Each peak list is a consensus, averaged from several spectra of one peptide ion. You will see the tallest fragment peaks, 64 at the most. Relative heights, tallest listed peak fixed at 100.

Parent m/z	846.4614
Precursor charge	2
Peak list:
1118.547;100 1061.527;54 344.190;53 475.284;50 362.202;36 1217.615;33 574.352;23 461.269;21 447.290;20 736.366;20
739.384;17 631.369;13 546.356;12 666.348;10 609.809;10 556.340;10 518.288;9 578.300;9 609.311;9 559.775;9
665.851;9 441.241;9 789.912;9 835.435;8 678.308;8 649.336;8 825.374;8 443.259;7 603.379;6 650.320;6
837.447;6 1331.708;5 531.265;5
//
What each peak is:
441.241 → y3 +FFK
578.300 → y4 +H
649.336 → y5 +A
736.366 → y6 +S
835.435 → y7 +V
1061.527 → y9 +PE
531.265 → y9²⁺
1118.547 → y10 +G
559.775 → y10²⁺
1217.615 → y11 +V
609.311 → y11²⁺
665.851 → y12²⁺ +L
739.384 → y13²⁺ +F
789.912 → y14²⁺ +T
362.202 → b3 +ITF
475.284 → b4 +L
574.352 → b5 +V
631.369 → b6 +G
344.190 → b3-H2O
556.340 → b5-H2O
447.290 → a4
546.356 → a5
603.379 → a6
837.447 → precursor-H2O²⁺
461.269 → internal TFLV
609.809 → y11²⁺ iso1
666.348 → y12²⁺ iso1
Ranked matches:
#1 ITFLVGPEVSAHFFK (near certain, 99%)
Mods: none
Formula: C83H122N18O20
Theoretical neutral mass: 1690.9083 Da

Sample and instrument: Material from Zea mays was analysed. Fragmented using CID.